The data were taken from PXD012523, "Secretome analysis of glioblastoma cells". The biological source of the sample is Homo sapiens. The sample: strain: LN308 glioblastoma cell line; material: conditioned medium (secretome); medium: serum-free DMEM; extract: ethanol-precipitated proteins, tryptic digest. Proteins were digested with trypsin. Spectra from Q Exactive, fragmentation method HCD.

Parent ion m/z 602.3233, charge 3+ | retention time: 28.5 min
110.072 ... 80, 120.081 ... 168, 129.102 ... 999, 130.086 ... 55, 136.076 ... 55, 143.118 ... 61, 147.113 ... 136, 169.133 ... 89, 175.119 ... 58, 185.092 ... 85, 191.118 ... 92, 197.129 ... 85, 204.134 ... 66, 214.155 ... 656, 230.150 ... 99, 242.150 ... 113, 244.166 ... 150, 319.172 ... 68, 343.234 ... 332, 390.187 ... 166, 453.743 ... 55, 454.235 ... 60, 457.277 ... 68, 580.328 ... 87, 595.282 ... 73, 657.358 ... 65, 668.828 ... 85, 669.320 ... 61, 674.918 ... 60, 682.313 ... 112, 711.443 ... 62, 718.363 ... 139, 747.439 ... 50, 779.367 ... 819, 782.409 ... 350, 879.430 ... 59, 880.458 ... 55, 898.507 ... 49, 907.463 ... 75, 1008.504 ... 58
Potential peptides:
  (cam)-AIKVEQATKPSFESGR [likely, 65%]
Peak annotations:
110.072 ... 80 ?, 120.081 ... 168 immonium F, 129.102 ... 999 ?, 130.086 ... 55 ?, 136.076 ... 55 ?, 143.118 ... 61 ?, 147.113 ... 136 ?, 169.133 ... 89 ?, 175.119 ... 58 y1, 185.092 ... 85 PS internal, 191.118 ... 92 ?, 197.129 ... 85 ?, 204.134 ... 66 ?, 214.155 ... 656 a2, 230.150 ... 99 TK internal, 242.150 ... 113 b2, 244.166 ... 150 ?, 319.172 ... 68 y3, 343.234 ... 332 ?, 390.187 ... 166 y7²⁺, 453.743 ... 55 ?, 454.235 ... 60 y8²⁺, 457.277 ... 68 ?, 580.328 ... 87 ?, 595.282 ... 73 y5, 657.358 ... 65 ?, 668.828 ... 85 y12²⁺, 669.320 ... 61 ?, 674.918 ... 60 ?, 682.313 ... 112 y6, 711.443 ... 62 ?, 718.363 ... 139 y13²⁺, 747.439 ... 50 ?, 779.367 ... 819 y7, 782.409 ... 350 y14²⁺, 879.430 ... 59 ?, 880.458 ... 55 ?, 898.507 ... 49 b8, 907.463 ... 75 y8, 1008.504 ... 58 y9